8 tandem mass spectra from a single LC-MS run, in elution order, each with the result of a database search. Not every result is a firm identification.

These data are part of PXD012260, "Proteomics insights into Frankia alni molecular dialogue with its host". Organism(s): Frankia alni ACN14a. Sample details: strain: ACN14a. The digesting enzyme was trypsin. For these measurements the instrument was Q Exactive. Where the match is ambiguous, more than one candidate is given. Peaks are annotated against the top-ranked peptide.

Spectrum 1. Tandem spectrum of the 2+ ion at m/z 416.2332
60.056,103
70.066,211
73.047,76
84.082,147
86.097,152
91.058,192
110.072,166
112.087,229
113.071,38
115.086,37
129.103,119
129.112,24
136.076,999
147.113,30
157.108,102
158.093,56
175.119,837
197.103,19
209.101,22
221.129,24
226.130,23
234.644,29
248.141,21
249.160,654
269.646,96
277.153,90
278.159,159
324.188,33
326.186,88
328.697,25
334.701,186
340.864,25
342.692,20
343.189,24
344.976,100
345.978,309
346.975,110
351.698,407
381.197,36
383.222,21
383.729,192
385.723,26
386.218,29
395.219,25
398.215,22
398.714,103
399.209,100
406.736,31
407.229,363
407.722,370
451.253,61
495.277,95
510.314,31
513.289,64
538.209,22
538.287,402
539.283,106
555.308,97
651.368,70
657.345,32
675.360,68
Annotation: -
Shortlist: no confident match

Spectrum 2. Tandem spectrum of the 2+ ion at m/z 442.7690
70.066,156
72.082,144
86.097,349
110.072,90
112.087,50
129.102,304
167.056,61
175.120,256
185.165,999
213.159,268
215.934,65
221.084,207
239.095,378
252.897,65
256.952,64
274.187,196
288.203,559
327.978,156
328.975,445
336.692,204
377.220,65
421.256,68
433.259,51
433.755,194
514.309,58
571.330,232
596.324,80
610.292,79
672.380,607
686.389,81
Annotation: y5 (514.309), y6 +G (571.330), y7 +T (672.380), y7(2+) (336.692), b2 +LV (213.159), y1-18 (129.102), y8-18(2+) (377.220), a2 (185.165), immonium P (70.066), immonium V (72.082), immonium L/I (86.097), immonium R-17 (112.087)
Shortlist:
1. LVTGGGRPK: 0.70
2. another sequence or form: 0.30

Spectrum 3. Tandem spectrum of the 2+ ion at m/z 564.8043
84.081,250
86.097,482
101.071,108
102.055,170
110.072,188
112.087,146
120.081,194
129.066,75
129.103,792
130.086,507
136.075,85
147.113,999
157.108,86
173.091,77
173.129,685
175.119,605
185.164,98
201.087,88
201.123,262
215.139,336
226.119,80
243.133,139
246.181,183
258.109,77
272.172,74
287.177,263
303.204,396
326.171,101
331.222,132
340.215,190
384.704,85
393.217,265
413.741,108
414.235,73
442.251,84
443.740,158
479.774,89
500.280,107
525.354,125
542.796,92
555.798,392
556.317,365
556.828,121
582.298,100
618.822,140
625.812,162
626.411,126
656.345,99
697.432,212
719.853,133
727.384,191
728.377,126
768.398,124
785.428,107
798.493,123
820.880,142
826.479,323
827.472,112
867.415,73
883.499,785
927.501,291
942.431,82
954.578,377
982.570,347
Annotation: y1 +R (175.119), y2 +R (331.222), y4(2+) +LE (287.177), y6 +PD (785.428), y6(2+) (393.217), y7(2+) +T (443.740), y8(2+) +I (500.280), b2 +EI (243.133), y1-18 (157.108), y3-18 (442.251), y4-17 (556.317), y6-17 (768.398), y6-17(2+) (384.704), b3-18 (326.171), a1 (102.055), a2 (215.139), parent-18(2+) (555.798), immonium L/I (86.097), immonium R-17 (112.087)
Shortlist:
1. EITPDLERR: 0.90
Likely co-fragmented peptide: RAAILTAEGVK/2 at m/z 564.84, with y1 (147.113), y2 (246.181), y3 (303.204), b5 (525.354), b7 (697.432), b8 (826.479), b9 (883.499), b10 (982.570)

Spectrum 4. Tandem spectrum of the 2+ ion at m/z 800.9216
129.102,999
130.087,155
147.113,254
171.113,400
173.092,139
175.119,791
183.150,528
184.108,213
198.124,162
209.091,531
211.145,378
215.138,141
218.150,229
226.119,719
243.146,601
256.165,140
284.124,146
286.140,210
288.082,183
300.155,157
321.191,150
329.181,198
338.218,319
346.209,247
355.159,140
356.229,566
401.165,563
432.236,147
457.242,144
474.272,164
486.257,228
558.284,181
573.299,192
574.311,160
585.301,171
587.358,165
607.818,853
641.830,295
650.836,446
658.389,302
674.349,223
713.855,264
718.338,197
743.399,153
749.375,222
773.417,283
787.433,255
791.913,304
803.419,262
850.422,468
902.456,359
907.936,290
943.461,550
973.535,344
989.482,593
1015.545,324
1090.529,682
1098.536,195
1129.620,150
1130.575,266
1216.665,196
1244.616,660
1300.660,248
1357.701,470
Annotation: -
Shortlist: unknown
Several fragments fit a peptide of similar m/z: NKLNDLEDALQQAK/2 at m/z 800.42, with y1 (147.113), y2 (218.150), b2 (243.146), y3 (346.209), b3 (356.229), b5 (585.301), y6 (658.389), y7 (773.417), y8 (902.456), y9 (1015.545), y10 (1130.575), y11 (1244.616), y12 (1357.701)

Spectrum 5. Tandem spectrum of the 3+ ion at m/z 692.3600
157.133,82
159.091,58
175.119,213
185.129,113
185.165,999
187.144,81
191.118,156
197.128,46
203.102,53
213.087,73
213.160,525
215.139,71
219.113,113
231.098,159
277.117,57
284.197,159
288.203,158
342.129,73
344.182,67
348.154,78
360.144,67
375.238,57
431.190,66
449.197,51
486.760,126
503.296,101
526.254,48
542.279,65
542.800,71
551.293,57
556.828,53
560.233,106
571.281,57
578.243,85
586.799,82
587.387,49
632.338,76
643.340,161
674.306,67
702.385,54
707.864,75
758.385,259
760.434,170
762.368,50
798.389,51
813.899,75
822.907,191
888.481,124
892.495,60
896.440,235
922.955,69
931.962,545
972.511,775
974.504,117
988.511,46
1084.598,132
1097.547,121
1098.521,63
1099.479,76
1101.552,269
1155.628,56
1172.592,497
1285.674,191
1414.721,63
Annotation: -
Shortlist: unassigned

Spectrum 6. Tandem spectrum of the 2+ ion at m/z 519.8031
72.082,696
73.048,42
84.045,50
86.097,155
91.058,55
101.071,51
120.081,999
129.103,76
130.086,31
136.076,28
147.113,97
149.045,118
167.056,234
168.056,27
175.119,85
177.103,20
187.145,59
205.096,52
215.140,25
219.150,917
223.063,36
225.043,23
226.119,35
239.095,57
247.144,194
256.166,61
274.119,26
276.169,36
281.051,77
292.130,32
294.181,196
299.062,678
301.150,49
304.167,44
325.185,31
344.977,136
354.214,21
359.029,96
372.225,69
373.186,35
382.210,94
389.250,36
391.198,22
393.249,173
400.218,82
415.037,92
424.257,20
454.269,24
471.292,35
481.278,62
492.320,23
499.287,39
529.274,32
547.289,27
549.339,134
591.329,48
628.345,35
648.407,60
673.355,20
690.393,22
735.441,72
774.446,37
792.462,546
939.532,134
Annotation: -
Shortlist: no confident match

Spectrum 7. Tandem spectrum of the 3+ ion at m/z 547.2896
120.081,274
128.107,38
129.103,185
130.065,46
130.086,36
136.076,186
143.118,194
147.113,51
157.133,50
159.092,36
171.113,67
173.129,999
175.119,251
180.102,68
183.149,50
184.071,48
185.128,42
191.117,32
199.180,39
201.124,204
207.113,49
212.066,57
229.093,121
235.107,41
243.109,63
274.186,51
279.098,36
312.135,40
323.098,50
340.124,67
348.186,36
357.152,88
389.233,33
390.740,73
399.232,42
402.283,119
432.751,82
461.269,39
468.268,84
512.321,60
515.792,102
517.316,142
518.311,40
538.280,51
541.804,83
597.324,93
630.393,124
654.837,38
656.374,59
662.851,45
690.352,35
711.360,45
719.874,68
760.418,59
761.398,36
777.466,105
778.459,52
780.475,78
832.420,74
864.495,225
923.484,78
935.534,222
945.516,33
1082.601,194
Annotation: -
Shortlist: no peptide assigned
Several fragments fit a peptide of similar m/z: SLNNQFASFIDKVR/3 at m/z 546.96, with y1 (175.119), b2 (201.124), y2 (274.186), y3 (402.283), y5 (630.393), y6 (777.466), y7 (864.495), y8 (935.534), y9 (1082.601)

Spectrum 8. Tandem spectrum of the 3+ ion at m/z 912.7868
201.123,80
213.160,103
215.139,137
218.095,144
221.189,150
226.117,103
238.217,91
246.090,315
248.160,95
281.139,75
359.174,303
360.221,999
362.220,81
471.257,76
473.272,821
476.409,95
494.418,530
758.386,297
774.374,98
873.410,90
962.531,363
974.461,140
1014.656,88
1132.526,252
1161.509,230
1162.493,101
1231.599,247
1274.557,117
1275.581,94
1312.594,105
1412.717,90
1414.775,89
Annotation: -
Shortlist: not identified